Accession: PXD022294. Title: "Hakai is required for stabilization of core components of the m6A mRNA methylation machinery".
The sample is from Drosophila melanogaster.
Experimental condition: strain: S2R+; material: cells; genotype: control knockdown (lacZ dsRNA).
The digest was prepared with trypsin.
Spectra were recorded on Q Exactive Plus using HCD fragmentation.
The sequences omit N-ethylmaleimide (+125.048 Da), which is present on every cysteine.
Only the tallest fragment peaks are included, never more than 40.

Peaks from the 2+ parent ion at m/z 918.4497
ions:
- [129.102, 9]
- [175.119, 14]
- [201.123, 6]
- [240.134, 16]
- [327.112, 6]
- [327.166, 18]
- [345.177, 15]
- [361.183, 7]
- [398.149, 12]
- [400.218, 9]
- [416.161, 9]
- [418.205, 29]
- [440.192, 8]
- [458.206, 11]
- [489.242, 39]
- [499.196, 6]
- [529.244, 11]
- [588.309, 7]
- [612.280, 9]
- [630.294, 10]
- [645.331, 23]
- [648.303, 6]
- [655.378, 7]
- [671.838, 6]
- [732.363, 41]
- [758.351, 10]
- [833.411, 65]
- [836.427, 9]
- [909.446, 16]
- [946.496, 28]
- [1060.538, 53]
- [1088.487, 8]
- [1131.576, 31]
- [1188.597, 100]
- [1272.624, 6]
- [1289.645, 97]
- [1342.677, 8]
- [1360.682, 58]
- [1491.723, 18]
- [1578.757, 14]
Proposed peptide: GSISMATGANLTSGVAGGER
Confidence in the match: 0.99
Molecular formula: C73H126N24O29S
Theoretical neutral mass: 1834.8843 Da
Explained intensity: 90%
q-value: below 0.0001
Source protein: Rabconnectin-3B, isoform A (Rbcn-3B, Q9W543)
Protein positions: 1179-1198
Precursor neutral mass: 1834.885 Da
Stretches of unproven order: G1-I3, G18-E19
Fragment matches: 175.119 [y1+]; 201.123 [internal-SI]; 240.134 [b3-H2O+]; 327.166 [b4-H2O+]; 345.177 [b4+]; 361.183 [y3+]; 400.218 [internal-ANLT]; 418.205 [y4+]; 458.206 [b5-H2O+]; 489.242 [y5+]; 529.244 [b6-H2O+]; 588.309 [y6+]; 630.294 [b7-H2O+]; 645.331 [y7+]; 648.303 [b7+]; 671.838 [y15-H2O++]; 732.363 [y8+]; 758.351 [b9-H2O+]; 833.411 [y9+]; 909.446 [parent-H2O++]; 946.496 [y10+]; 1060.538 [y11+]; 1131.576 [y12+]; 1188.597 [y13+]; 1272.624 [y14-NH3+]; 1289.645 [y14+]; 1342.677 [y15-H2O+]; 1360.682 [y15+]; 1491.723 [y16+]; 1578.757 [y17+]